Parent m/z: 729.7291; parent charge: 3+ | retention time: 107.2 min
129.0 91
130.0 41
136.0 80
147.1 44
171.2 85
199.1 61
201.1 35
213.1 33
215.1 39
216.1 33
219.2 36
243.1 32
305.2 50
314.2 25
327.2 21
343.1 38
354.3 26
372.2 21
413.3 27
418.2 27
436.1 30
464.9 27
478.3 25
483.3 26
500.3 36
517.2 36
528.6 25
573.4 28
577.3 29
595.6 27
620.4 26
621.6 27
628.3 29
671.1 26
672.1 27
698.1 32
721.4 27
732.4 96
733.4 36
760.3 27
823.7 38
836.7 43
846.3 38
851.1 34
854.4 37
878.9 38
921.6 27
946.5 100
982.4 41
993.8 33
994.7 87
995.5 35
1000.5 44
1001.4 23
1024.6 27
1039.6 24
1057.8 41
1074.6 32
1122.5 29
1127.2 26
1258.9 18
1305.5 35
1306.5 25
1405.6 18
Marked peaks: 946.5 [y9], 732.4 [y7], 129.0 [y1-H2O], 305.2 [y3], 147.1 [y1], 1000.5 [b8], 982.4 [b8-H2O], 215.1 [a2], 854.4 [b7-NH3], 733.4 [y7 iso1], 517.2 [y5], 500.3 [b4], 243.1 [b2], 1074.6 [y10], 628.3 [y6-NH3], 621.6 [b10^2+], 464.9 [y9-H2O^2+], 418.2 [y4], 672.1 [b11^2+], 483.3 [b4-NH3], 1001.4 [b8 iso1], 372.2 [b3]
Assignment: ELEKIEEEIQTLSQVLSAK
Probability correct: 0.99
Explained intensity: 39%
Bond coverage: 12 of 18
Neutral mass: 2186.165 Da
Order not shown by the fragments: E1-L2, I5-E8, S13-Q14, S17-A18

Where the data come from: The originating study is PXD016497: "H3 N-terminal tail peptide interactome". Species of origin: Xenopus laevis. Conditions of this sample: material: egg extract; extract: biotinylated H3.3 N-terminal tail peptide pull-down, streptavidin beads. Digest: trypsin. How were the spectra acquired? On Orbitrap Fusion, using HCD. Expect fragment mass errors of up to 0.5 m/z.